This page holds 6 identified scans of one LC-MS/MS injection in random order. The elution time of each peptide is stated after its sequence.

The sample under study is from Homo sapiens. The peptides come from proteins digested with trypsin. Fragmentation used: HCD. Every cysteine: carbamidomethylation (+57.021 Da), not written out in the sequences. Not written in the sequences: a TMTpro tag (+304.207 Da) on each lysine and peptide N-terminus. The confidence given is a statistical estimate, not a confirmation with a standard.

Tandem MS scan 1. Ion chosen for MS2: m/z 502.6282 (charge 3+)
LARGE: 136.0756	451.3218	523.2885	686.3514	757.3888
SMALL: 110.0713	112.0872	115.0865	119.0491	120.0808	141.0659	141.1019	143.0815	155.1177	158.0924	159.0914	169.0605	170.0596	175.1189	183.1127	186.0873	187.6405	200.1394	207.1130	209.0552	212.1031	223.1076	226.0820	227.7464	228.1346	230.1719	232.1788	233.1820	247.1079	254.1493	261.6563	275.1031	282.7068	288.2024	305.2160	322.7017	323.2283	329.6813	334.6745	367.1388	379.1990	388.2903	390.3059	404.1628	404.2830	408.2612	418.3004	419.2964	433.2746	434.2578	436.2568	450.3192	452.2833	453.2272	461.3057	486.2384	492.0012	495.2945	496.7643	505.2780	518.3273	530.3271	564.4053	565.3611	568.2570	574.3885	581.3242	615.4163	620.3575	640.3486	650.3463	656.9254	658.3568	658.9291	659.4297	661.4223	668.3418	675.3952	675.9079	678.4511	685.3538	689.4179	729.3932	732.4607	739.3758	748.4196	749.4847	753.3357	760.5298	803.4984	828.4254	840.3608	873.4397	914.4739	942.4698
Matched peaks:
| m/z | ion |
|---|---|
| 451.3218 | y_1 |
| 686.3514 | b_3 |
| 136.0756 | immonium Y |
| 523.2885 | b_2 |
| 757.3888 | b_4 |
| 305.2160 | tag ion |
| 564.4053 | y_2 |
| 658.3568 | a_3 |
| 828.4254 | b_5 |
| 436.2568 | b_1 |
| 661.4223 | y_3-NH3 |
| 505.2780 | b_2-H2O |
| 186.0873 | internal AN |
| 668.3418 | b_3-H2O |
| 678.4511 | y_3 |
| 200.1394 | internal NL-CO |
| 732.4607 | y_4-NH3 |
| 942.4698 | b_6 |
| 115.0865 | internal AA-CO |
| 729.3932 | a_4 |
| 143.0815 | internal AA |
| 495.2945 | a_2 |
| 408.2612 | a_1 |
| 749.4847 | y_4 |
| 158.0924 | internal AN-CO |
| 803.4984 | y_5-NH3 |
| 282.7068 | y_2++ |
| 914.4739 | a_6 |
| 228.1346 | internal NL |
| 739.3758 | b_4-H2O |
Top hit: MSYAANLK [0.99]
RT: 42.2 min

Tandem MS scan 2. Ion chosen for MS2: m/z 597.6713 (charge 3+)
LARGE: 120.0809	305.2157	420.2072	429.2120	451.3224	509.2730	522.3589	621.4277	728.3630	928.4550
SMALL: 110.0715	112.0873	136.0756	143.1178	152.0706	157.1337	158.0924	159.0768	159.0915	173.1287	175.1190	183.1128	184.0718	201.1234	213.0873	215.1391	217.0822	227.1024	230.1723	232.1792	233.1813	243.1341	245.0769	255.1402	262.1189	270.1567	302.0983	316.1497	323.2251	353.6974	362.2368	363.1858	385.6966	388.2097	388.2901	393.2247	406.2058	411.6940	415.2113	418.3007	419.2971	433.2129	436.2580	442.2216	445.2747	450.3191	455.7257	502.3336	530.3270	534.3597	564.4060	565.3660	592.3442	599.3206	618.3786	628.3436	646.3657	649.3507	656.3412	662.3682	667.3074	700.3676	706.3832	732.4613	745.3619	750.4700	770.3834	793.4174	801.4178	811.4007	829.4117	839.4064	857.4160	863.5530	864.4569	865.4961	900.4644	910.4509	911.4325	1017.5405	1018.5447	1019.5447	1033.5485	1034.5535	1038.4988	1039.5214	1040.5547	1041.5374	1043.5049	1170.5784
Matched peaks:
| m/z | ion |
|---|---|
| 451.3224 | y_1 |
| 522.3589 | y_2 |
| 621.4277 | y_3 |
| 509.2730 | b_2 |
| 120.0809 | immonium F |
| 928.4550 | b_6 |
| 305.2157 | tag ion |
| 750.4700 | y_4 |
| 656.3412 | b_3 |
| 857.4160 | b_5 |
| 770.3834 | b_4 |
| 864.4569 | b_6-CH4SO |
| 839.4064 | b_5-H2O |
| 362.2368 | b_1 |
| 793.4174 | b_5-CH4SO |
| 732.4613 | y_4-H2O |
| 910.4509 | b_6-H2O |
| 863.5530 | y_5 |
| 900.4644 | a_6 |
| 1041.5374 | b_7 |
| 706.3832 | y_10-H2O++ |
| 911.4325 | b_6-NH3 |
| 445.2747 | b_2-CH4SO |
| 628.3436 | a_3 |
| 592.3442 | b_3-CH4SO |
| 1170.5784 | b_8 |
Top hit: GM[+15.9949]FNSALEVAK [0.99]
RT: 50.0 min

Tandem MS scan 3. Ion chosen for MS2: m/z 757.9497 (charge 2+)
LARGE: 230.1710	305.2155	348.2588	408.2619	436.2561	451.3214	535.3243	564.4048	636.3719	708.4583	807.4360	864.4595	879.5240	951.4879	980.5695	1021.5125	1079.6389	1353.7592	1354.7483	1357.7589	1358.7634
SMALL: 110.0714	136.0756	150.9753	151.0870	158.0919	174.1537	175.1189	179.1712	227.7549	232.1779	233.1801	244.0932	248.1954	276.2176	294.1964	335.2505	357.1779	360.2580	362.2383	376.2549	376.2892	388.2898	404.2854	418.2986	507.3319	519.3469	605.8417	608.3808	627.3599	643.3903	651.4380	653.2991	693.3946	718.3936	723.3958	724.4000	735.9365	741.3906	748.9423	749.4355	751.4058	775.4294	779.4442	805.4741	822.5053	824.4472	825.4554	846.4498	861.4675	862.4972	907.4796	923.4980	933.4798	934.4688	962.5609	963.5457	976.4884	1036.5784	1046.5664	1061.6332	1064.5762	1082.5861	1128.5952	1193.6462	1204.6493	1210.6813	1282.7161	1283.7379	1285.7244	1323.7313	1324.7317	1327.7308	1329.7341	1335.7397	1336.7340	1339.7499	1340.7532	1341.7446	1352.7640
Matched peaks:
| m/z | ion |
|---|---|
| 436.2561 | b_1 |
| 451.3214 | y_1 |
| 535.3243 | b_2 |
| 305.2155 | tag ion |
| 980.5695 | y_7 |
| 951.4879 | b_7 |
| 807.4360 | b_5 |
| 708.4583 | y_4 |
| 879.5240 | y_6 |
| 408.2619 | a_1 |
| 1079.6389 | y_8 |
| 636.3719 | b_3 |
| 864.4595 | b_6 |
| 564.4048 | y_2 |
| 1064.5762 | b_8 |
| 651.4380 | y_3 |
| 507.3319 | a_2 |
| 822.5053 | y_5 |
| 693.3946 | b_4 |
| 749.4355 | p-NH3++ |
| 923.4980 | a_7 |
| 779.4442 | a_5 |
| 1046.5664 | b_8-H2O |
| 933.4798 | b_7-H2O |
| 748.9423 | p-H2O++ |
| 1036.5784 | a_8 |
| 963.5457 | y_7-NH3 |
| 962.5609 | y_7-H2O |
| 934.4688 | b_7-NH3 |
| 862.4972 | y_6-NH3 |
| 805.4741 | y_5-NH3 |
| 846.4498 | b_6-H2O |
| 608.3808 | a_3 |
| 1061.6332 | y_8-H2O |
Top hit: MVTGNGSLK [0.99]
RT: 33.6 min

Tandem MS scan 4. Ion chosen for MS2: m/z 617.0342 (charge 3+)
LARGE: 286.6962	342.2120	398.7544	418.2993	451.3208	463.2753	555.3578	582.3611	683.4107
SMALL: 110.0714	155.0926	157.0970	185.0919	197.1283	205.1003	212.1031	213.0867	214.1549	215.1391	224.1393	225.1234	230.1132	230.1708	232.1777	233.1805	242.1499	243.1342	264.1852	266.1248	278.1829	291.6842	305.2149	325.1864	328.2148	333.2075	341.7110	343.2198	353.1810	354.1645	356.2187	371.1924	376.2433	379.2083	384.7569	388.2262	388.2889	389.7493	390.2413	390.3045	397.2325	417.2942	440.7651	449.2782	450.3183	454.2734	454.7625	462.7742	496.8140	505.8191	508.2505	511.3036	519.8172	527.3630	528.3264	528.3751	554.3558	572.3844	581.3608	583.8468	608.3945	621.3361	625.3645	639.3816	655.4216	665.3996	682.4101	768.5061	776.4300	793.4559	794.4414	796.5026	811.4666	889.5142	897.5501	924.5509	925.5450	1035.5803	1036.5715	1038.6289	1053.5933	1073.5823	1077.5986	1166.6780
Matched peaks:
| m/z | ion |
|---|---|
| 342.2120 | b_3++ |
| 555.3578 | b_2 |
| 463.2753 | b_5++ |
| 683.4107 | b_3 |
| 451.3208 | y_1 |
| 418.2993 | b_1 |
| 582.3611 | y_2 |
| 398.7544 | b_4++ |
| 110.0714 | immonium H |
| 278.1829 | b_2++ |
| 925.5450 | b_5 |
| 811.4666 | y_4 |
| 794.4414 | y_4-NH3 |
| 924.5509 | y_5 |
| 527.3630 | a_2 |
| 390.3045 | a_1 |
| 519.8172 | b_6++ |
| 305.2149 | tag ion |
| 454.7625 | b_5-NH3++ |
| 242.1499 | internal QL |
| 796.5026 | b_4 |
| 225.1234 | internal LE-H2O |
| 371.1924 | internal QLE |
| 266.1248 | internal HQ |
| 793.4559 | y_4-H2O |
| 243.1342 | internal LE |
| 1053.5933 | y_6 |
| 214.1549 | internal QL-CO |
| 655.4216 | a_3 |
| 397.2325 | y_4-H2O++ |
| 215.1391 | internal LE-CO |
| 1038.6289 | b_6 |
| 353.1810 | internal QLE-H2O |
| 665.3996 | b_3-H2O |
| 583.8468 | b_7++ |
| 390.2413 | b_4-NH3++ |
| 212.1031 | internal QT-H2O |
| 511.3036 | b_6-NH3++ |
| 508.2505 | internal HQLE |
| 1166.6780 | b_7 |
| 625.3645 | b_8-H2O++ |
| 897.5501 | a_5 |
| 1036.5715 | y_6-NH3 |
| 768.5061 | a_4 |
| 1035.5803 | y_6-H2O |
| 333.2075 | b_3-H2O++ |
| 379.2083 | internal HQL |
| 389.7493 | b_4-H2O++ |
| 230.1132 | internal QT |
| 291.6842 | y_2++ |
| 454.2734 | b_5-H2O++ |
| 356.2187 | internal LEL |
Top hit: IHQLELQTMK [0.99]
RT: 49.7 min

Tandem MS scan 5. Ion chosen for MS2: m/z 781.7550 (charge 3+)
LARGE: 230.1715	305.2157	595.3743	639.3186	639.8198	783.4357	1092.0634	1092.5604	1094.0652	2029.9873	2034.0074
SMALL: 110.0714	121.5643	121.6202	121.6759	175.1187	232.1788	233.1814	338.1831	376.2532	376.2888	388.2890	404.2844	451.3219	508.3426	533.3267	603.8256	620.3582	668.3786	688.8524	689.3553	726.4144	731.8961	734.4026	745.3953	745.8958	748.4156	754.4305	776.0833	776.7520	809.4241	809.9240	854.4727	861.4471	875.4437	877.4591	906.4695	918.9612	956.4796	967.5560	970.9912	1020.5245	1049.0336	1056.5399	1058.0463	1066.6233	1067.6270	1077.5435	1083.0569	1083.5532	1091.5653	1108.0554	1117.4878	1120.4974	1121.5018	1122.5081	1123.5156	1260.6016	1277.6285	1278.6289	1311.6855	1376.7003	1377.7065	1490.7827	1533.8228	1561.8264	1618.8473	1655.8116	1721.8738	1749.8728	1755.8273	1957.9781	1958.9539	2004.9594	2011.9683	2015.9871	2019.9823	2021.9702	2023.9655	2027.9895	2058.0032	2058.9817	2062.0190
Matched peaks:
| m/z | ion |
|---|---|
| 639.8198 | b_8++ 13C |
| 639.3186 | b_8++ |
| 595.3743 | y_3 |
| 305.2157 | tag ion |
| 783.4357 | y_5 |
| 404.2844 | b_1 |
| 854.4727 | y_6 |
| 508.3426 | y_2 |
| 451.3219 | y_1 |
| 533.3267 | b_2 |
| 1278.6289 | b_8 13C |
| 877.4591 | b_5 |
| 1067.6270 | y_8 13C |
| 1277.6285 | b_8 |
| 1066.6233 | y_8 |
| 748.4156 | b_4 |
| 689.3553 | b_9++ 13C |
| 967.5560 | y_7 |
| 726.4144 | y_4 |
| 1260.6016 | b_8-NH3 |
| 376.2888 | a_1 |
| 809.4241 | b_12++ |
| 688.8524 | b_9++ |
| 1377.7065 | b_9 13C |
| 620.3582 | b_3 |
| 745.3953 | b_10++ |
| 776.0833 | p-NH3+++ |
| 1376.7003 | b_9 |
Top hit: VESQEREDVLAGMSGK [0.99]
RT: 42.9 min

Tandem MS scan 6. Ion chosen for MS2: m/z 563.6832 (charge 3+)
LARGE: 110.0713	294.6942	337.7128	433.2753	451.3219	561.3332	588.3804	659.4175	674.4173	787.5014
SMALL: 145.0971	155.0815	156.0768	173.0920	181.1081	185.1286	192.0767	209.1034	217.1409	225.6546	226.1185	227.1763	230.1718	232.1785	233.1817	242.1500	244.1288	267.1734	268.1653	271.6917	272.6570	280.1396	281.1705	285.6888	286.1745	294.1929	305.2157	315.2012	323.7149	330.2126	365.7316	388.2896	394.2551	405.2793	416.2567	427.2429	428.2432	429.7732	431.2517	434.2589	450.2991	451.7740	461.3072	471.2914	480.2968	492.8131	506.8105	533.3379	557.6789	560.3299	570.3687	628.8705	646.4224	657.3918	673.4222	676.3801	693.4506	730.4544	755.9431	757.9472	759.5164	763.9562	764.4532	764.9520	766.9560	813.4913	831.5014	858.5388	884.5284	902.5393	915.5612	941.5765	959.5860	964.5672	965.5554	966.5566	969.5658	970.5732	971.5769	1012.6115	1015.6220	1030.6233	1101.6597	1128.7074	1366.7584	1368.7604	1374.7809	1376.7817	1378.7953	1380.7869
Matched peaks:
| m/z | ion |
|---|---|
| 674.4173 | b_3 |
| 561.3332 | b_2 |
| 451.3219 | y_1 |
| 110.0713 | immonium H |
| 588.3804 | y_2 |
| 294.6942 | y_2++ |
| 787.5014 | b_4 |
| 659.4175 | y_3 |
| 433.2753 | b_1 |
| 858.5388 | b_5 |
| 730.4544 | y_4 |
| 831.5014 | y_5 |
| 902.5393 | y_6 |
| 305.2157 | tag ion |
| 1101.6597 | b_8 |
| 646.4224 | a_3 |
| 959.5860 | b_6 |
| 330.2126 | y_3++ |
| 1030.6233 | b_7 |
| 941.5765 | b_6-H2O |
| 173.0920 | internal AT |
| 209.1034 | internal AH |
| 268.1653 | internal LAT-H2O |
| 1012.6115 | b_7-H2O |
| 1015.6220 | y_7 |
| 533.3379 | a_2 |
| 365.7316 | y_4++ |
| 416.2567 | y_5++ |
| 155.0815 | internal AT-H2O |
| 181.1081 | internal AH-CO |
| 145.0971 | internal AT-CO |
| 226.1185 | internal ATA-H2O |
| 451.7740 | y_6++ |
| 657.3918 | b_3-NH3 |
| 405.2793 | a_1 |
| 1128.7074 | y_8 |
| 884.5284 | y_6-H2O |
| 570.3687 | y_2-H2O |
| 557.6789 | p-H2O+++ |
| 280.1396 | internal AAH |
| 185.1286 | internal LA |
| 244.1288 | internal ATA |
| 242.1500 | internal QL |
| 227.1763 | internal LL |
| 813.4913 | y_5-H2O |
| 286.1745 | internal LAT |
Top hit: QQLLATAAHK [0.99]
RT: 35.0 min